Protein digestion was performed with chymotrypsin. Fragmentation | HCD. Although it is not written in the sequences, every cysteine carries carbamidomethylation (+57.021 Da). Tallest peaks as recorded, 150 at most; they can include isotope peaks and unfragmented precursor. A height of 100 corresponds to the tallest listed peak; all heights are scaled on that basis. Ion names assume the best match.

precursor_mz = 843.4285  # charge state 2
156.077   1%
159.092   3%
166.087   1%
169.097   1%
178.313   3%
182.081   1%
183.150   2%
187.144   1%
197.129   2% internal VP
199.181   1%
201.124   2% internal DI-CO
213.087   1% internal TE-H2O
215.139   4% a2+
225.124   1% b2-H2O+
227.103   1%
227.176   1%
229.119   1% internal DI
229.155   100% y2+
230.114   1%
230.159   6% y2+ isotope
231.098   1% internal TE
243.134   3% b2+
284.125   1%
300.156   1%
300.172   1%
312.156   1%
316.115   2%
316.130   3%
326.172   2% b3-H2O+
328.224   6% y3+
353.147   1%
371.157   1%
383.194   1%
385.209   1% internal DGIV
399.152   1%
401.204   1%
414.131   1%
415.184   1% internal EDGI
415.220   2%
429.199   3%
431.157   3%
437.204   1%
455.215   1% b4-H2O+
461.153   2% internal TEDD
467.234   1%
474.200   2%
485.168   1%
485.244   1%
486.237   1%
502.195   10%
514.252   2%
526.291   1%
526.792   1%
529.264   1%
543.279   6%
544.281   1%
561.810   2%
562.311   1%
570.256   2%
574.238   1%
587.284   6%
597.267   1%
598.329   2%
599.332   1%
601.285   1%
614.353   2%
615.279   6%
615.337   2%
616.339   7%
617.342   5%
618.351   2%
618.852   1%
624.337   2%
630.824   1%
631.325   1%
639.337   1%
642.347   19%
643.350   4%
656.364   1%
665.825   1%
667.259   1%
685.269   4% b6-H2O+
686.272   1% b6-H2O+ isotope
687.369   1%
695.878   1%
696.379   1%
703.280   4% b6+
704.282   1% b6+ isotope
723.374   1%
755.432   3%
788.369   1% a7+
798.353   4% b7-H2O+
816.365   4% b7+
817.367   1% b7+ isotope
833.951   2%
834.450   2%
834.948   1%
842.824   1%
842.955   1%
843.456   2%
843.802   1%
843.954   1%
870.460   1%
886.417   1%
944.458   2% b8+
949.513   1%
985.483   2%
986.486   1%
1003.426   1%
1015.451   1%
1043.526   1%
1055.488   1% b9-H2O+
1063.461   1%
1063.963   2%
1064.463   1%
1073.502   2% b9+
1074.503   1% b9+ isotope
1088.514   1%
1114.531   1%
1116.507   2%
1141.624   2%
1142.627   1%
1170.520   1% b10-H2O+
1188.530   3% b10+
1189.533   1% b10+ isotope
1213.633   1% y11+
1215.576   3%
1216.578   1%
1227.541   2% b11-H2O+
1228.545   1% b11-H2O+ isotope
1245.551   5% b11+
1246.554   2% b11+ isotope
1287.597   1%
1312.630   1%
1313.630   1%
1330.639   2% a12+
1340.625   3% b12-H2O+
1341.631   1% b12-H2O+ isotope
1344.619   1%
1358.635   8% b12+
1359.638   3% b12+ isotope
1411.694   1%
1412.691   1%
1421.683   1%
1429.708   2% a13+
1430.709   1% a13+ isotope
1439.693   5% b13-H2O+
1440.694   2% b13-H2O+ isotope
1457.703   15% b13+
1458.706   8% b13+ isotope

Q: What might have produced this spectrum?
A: ELTEDDIKEDGIVPL (prob. 0.99)

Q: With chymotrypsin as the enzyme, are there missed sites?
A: The count is 1, after L2.

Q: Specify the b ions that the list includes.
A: b2, b6, b7, b8, b9, b10, b11, b12 and b13.

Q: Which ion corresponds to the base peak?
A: m/z 229.155 is labelled y2+, which refers to the last 2 residues (PL), charge 1+.

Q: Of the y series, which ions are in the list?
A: y2, y3 and y11.